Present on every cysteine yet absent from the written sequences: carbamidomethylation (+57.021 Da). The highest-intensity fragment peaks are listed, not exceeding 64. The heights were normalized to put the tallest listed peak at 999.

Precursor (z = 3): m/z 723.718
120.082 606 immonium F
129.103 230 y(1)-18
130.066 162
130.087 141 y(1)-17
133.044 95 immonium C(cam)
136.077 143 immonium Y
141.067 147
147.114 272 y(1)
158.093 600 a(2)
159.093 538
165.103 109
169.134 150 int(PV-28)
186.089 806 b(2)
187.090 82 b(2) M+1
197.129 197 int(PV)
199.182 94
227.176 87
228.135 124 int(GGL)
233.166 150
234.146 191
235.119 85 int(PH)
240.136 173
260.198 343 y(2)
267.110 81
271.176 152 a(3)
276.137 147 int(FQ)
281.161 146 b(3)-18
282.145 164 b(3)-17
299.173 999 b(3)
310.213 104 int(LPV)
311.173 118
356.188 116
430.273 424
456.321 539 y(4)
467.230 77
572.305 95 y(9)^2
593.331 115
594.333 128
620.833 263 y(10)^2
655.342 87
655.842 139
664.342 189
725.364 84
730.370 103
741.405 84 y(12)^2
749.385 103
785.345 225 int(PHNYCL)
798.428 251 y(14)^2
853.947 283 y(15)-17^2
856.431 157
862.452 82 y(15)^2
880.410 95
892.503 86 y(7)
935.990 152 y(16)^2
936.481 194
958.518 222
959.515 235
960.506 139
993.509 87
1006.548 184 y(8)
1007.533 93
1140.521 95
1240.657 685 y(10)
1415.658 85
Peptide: NALFQGGLQPHNYCLPVLK
Conf.: 99%
Modified residues: only the fixed ones
Share of listed intensity explained: 64%
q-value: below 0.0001
Protein: Dihydroorotase, mitochondrial (PYR4, O04904)
Protein positions: 238-256
Organism: Arabidopsis thaliana

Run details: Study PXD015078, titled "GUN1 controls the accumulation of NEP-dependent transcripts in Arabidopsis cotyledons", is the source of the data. Organism: Arabidopsis thaliana. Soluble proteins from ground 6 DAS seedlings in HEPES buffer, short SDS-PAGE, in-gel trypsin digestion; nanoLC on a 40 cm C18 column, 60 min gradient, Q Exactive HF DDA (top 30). Digestion was done with trypsin.